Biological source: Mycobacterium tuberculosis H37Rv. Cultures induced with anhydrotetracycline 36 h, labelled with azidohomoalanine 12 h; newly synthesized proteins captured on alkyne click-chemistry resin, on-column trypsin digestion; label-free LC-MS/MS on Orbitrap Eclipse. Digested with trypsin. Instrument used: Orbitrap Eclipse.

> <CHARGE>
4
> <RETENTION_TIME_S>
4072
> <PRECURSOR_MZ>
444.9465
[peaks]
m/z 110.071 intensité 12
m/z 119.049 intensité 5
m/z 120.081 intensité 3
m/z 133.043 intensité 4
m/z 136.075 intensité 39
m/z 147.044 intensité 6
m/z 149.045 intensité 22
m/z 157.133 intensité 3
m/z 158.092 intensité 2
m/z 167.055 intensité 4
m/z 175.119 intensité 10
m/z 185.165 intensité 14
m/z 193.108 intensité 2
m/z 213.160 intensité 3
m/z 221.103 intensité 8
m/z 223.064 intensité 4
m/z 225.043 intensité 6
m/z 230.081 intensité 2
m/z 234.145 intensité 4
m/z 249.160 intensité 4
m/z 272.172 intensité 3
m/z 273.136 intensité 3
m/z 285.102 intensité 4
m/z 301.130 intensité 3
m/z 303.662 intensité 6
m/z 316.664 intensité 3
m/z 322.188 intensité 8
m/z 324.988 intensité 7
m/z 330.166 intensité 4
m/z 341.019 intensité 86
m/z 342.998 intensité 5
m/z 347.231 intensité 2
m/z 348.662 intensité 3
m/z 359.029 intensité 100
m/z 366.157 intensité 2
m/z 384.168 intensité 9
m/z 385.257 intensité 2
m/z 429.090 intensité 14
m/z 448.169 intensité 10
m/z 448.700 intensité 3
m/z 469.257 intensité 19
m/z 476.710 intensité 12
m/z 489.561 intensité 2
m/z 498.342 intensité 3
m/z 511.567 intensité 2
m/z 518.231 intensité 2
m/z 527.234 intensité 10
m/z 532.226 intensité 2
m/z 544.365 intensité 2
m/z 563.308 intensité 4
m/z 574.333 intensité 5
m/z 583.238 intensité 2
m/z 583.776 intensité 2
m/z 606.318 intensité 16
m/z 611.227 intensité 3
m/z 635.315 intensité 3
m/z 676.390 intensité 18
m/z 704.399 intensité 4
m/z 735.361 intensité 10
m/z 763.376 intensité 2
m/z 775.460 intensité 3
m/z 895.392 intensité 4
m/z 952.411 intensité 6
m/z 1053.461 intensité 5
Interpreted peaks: 175.119 -> y1 +R, 322.188 -> y2 +F, 469.257 -> y3 +F, 606.318 -> y4 +H, 303.662 -> y4²⁺, 735.361 -> y5 +E, 895.392 -> y6 +C[+57.0215], 952.411 -> y7 +G, 476.710 -> y7²⁺, 1053.461 -> y8 +T, 527.234 -> y8²⁺, 583.776 -> y9²⁺ +L, 489.561 -> y11³⁺ +HY, 448.169 -> b3 +YM[+15.9949]H, 611.227 -> b4 +Y, 158.092 -> y1-NH3, 518.231 -> y8-H2O²⁺, 384.168 -> b3-CH4SO, 583.238 -> a4, 110.071 -> imm H, 120.081 -> imm F, 133.043 -> imm C(cam), 136.075 -> imm Y
Candidate sequences:
- YM[+15.9949]HYLTGC[+57.0215]EHFFR 99%
Calculated monoisotopic mass: 1775.7548 Da
Error: +1.2 ppm
Backbone bonds with an ion: 11 of 12
Protein: S-adenosylmethionine-dependent methyltransferase UmaA (umaA, Q6MX39)
Probably mixed in: LVLTDLSK, 2+, precursor 444.77. Ions: 213.160 -> b2, 234.145 -> y2, 347.231 -> y3, 563.308 -> y5, 676.390 -> y6, 775.460 -> y7